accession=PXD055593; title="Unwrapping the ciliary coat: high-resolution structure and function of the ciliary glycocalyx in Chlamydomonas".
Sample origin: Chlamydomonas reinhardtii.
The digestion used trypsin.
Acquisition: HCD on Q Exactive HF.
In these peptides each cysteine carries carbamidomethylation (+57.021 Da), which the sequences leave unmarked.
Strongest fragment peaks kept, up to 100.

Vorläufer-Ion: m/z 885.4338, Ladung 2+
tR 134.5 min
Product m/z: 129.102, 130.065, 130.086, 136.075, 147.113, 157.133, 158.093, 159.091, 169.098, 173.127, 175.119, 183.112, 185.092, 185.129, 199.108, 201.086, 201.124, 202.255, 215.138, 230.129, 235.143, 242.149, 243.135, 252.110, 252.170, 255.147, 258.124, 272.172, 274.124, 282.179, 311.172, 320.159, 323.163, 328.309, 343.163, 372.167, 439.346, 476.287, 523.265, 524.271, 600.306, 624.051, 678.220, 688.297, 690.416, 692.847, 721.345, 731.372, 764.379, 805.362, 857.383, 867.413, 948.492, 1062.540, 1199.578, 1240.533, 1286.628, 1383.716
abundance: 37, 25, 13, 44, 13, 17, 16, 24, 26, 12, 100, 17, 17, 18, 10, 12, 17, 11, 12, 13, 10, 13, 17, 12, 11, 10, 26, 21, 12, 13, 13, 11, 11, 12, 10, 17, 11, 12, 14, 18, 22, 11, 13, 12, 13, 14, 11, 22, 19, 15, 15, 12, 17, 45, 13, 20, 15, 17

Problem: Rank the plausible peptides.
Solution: WAEPSHNEETLSTLR [99%]

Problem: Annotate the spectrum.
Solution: 175.119 is y(1) | 476.287 is y(4) | 690.416 is y(6) | 948.492 is y(8) | 1062.540 is y(9) | 1199.578 is y(10) | 600.306 is y(10)(2+) | 1286.628 is y(11) | 258.124 is b(2) | 158.093 is y(1)-NH3 | 523.265 is y(9)-NH3(2+) | 230.129 is a(2) | 159.091 is imm. W

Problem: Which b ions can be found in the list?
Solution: b2.

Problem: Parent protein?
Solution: Kinesin-like protein KLP1 (KLP1, P46870), residues 313 to 327; it is shared, with other genes numbering 1.